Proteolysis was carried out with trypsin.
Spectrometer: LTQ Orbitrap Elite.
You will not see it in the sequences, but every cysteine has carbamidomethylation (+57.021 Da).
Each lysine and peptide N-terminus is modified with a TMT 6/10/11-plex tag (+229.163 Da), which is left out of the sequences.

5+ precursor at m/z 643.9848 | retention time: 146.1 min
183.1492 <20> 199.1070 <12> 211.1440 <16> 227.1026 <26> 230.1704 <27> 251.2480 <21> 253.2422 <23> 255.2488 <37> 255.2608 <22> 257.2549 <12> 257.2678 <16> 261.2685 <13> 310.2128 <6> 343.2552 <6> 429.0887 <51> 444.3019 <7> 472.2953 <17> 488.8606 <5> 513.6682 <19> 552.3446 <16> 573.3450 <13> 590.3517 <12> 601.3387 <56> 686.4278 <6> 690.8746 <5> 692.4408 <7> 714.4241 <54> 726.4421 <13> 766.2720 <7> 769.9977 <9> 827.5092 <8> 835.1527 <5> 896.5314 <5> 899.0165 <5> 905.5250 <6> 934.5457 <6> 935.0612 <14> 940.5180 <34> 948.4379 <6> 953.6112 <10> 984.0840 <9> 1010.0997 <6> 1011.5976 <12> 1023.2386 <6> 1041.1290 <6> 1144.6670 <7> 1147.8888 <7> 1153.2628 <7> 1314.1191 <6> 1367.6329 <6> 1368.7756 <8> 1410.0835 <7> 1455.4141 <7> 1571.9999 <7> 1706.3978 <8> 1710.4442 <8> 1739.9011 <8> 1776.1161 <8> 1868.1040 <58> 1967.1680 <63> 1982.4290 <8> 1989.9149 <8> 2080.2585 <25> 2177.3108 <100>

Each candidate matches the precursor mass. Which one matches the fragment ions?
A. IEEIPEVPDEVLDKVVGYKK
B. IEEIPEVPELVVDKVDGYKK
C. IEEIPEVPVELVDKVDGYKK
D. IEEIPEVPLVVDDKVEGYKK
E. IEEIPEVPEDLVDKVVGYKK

D, namely IEEIPEVPLVVDDKVEGYKK. Matching the b and y ions to the spectrum gives 9 for A, 9 for B, 9 for C, 16 for D and 9 for E.

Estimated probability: 99%
Fragment annotation:
183.1492: int. IP-CO
199.1070: int. PE-CO
211.1440: int. IP
227.1026: int. PE
230.1704: tag ion
310.2128: int. VPL
343.2552: b1
444.3019: a2
472.2953: b2
513.6682: y7 3+
573.3450: a3
590.3517: y9 3+
601.3387: b3
686.4278: a4
714.4241: b4
726.4421: y13 3+
769.9977: y7 2+
827.5092: y8 2+
940.5180: b6
953.6112: y4
984.0840: y11 2+
1868.1040: y10
1967.1680: y11
2080.2585: y12
2177.3108: y13